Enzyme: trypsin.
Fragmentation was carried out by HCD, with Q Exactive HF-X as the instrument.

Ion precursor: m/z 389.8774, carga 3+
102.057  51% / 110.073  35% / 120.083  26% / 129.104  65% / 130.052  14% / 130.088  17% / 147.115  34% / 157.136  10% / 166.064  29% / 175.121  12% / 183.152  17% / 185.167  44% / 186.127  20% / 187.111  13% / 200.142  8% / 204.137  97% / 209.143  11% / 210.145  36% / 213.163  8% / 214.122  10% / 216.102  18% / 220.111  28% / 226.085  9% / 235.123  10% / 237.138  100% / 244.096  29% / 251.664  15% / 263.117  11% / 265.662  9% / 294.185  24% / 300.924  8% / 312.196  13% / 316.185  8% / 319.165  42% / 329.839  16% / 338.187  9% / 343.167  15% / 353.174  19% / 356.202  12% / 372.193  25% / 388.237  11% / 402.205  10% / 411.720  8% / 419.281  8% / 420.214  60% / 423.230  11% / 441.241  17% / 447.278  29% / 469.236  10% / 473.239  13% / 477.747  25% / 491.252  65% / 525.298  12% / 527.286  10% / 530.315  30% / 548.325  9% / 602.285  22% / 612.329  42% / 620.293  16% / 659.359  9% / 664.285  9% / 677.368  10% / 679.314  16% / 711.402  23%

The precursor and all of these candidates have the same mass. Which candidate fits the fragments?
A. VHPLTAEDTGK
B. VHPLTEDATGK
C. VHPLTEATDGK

C; VHPLTEATDGK. How many b and y ions match? 7 for A, 8 for B and 10 for C.

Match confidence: high
Annotated peaks: E immonium = 102.06; H immonium = 110.07; y(1)-H2O = 129.10; y(1)-NH3 = 130.09; y(1) = 147.12; y(2)-H2O = 186.13; y(2)-NH3 = 187.11; y(2) = 204.14; a(2) = 209.14; HP internal = 235.12; b(2) = 237.14; b(5)-H2O(2+) = 265.66; PLT-H2O internal = 294.19; PLT internal = 312.20; b(3)-H2O = 316.19; y(3) = 319.17; y(4)-H2O = 402.21; a(4) = 419.28; y(4) = 420.21; PLTE internal = 441.24; b(4) = 447.28; y(5)-H2O = 473.24; y(5) = 491.25; b(5)-H2O = 530.32; b(5) = 548.33; y(6)-H2O = 602.29; y(6) = 620.29; b(6)-H2O = 659.36; b(6) = 677.37
Further peaks fit a co-eluting peptide: IVNEVSHVNR [z=3] - y(1) = 175.12; b(2) = 213.16; y(3) = 388.24; y(4) = 525.30; y(5) = 612.33; y(6) = 711.40